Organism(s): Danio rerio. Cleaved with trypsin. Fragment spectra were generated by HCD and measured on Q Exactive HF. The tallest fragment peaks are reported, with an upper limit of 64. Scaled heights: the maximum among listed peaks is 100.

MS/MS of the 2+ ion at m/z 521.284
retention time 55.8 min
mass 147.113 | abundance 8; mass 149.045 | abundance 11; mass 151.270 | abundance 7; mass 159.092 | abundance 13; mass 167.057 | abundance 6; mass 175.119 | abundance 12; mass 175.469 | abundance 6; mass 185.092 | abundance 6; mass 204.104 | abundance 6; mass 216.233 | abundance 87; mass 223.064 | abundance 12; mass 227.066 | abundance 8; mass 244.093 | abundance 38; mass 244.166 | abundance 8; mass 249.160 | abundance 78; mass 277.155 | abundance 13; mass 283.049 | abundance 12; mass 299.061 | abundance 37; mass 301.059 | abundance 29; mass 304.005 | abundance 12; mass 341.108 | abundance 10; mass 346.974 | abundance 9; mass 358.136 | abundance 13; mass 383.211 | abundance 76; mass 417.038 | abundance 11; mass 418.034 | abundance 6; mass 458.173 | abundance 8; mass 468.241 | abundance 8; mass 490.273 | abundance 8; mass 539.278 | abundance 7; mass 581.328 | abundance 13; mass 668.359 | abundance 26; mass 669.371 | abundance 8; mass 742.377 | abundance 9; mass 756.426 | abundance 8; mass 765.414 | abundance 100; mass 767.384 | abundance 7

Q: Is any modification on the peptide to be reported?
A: Negative.

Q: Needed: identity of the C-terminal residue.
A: Lysine (K).

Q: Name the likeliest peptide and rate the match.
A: YLPSLGYTK
Estimated probability: 0.99

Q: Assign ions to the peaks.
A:
m/z 147.113: y1
m/z 185.092: int. PS
m/z 249.160: a2
m/z 277.155: b2
m/z 383.211: y7^2
m/z 468.241: y4
m/z 581.328: y5
m/z 668.359: y6
m/z 765.414: y7

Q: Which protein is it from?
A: Tyrosine--tRNA ligase, cytoplasmic (yars1, Q6TGS6), residues 198 to 206.

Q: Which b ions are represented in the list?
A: b2.

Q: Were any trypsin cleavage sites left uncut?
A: No, none.

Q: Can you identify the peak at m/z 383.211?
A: m/z 383.211 is assigned as y7^2, that is, the last 7 residues (PSLGYTK), charge 2+.